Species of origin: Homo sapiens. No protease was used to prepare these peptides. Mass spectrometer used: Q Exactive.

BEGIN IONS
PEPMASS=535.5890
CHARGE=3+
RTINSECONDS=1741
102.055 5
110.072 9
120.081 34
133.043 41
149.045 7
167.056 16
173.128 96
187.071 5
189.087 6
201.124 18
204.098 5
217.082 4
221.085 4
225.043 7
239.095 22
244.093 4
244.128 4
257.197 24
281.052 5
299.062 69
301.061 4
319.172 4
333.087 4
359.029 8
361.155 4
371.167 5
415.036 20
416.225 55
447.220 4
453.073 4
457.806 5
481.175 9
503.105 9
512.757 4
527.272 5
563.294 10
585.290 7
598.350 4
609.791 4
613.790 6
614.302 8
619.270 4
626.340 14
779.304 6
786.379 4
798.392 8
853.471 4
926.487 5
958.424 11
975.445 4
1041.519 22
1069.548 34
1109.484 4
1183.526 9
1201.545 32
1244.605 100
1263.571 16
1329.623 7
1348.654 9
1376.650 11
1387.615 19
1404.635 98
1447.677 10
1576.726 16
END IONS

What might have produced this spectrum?
1. SLC[Carbamidomethyl]PRLVC[Carbamidomethyl]GDKDQG | 99%

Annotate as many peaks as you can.
133.043 → Imm-C(cam)
173.128 → a2
187.071 → y2-NH3
201.124 → b2
204.098 → y2
333.087 → internal-C[Carbamidomethyl]GD
361.155 → b3
447.220 → y4
527.272 → internal-LC[Carbamidomethyl]PR
614.302 → b5
619.270 → y6
626.340 → internal-PRLVC[Carbamidomethyl]
779.304 → y7
1244.605 → y11
1387.615 → y12-NH3
1404.635 → y12

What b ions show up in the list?
b2, b3 and b5.

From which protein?
Apolipoprotein C-IV (APOC4, P55056), residues 114 to 127.

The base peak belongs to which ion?
For m/z 1244.605, the assignment is y11: the last 11 residues (PRLVCGDKDQG), charge 1+.

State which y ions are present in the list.
y2, y4, y6, y7, y11 and y12.